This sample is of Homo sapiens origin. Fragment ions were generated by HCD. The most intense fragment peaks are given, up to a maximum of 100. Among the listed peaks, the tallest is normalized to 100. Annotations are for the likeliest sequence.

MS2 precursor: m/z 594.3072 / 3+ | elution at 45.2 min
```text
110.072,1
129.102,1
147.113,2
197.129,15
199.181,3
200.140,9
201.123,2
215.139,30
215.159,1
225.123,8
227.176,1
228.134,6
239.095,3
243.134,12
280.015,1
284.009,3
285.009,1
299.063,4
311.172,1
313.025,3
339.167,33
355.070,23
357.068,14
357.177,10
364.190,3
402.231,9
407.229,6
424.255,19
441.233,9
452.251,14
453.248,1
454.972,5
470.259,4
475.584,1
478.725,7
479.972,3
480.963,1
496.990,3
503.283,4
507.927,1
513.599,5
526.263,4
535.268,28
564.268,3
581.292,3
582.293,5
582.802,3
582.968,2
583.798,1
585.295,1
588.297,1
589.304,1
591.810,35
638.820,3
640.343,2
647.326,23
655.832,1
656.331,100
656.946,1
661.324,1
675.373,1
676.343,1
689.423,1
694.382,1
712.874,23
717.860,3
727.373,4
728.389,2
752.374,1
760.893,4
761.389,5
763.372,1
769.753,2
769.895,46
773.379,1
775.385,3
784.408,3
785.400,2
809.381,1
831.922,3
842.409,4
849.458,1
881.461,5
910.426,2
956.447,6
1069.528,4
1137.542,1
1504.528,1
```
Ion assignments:
mz,ion
147.113,y_1+
402.231,y_4+
503.283,y_5+
640.343,y_6+
727.373,y_7+
364.190,y_7++
842.409,y_8+
956.447,y_9+
478.725,y_9++
1069.528,y_10+
535.268,y_10++
591.810,y_11++
656.331,y_12++
712.874,y_13++
475.584,y_13+++
769.895,y_14++
513.599,y_14+++
243.134,b_2+
357.177,b_3+
470.259,b_4+
129.102,y_1-H2O+
526.263,y_10-H2O++
582.802,y_11-H2O++
647.326,y_12-H2O++
760.893,y_14-H2O++
225.123,b_2-H2O+
339.167,b_3-H2O+
452.251,b_4-H2O+
581.292,b_5-H2O+
694.382,b_6-H2O+
215.139,a_2+
199.181,IL-CO internal
200.140,IN-CO internal
227.176,IL internal
228.134,IN internal
110.072,imm(H)
761.389,y_14-H2O++ 13C
First choice: EINIEILNDSHTPGTK
Confidence: very high
Other candidates: none
Mods: none | Formula: C76H125N21O28 | Theoretical neutral mass: 1779.9003 Da | Explained intensity: 72% | Protein match: Ubiquitin carboxyl-terminal hydrolase 16 (USP16, Q9Y5T5)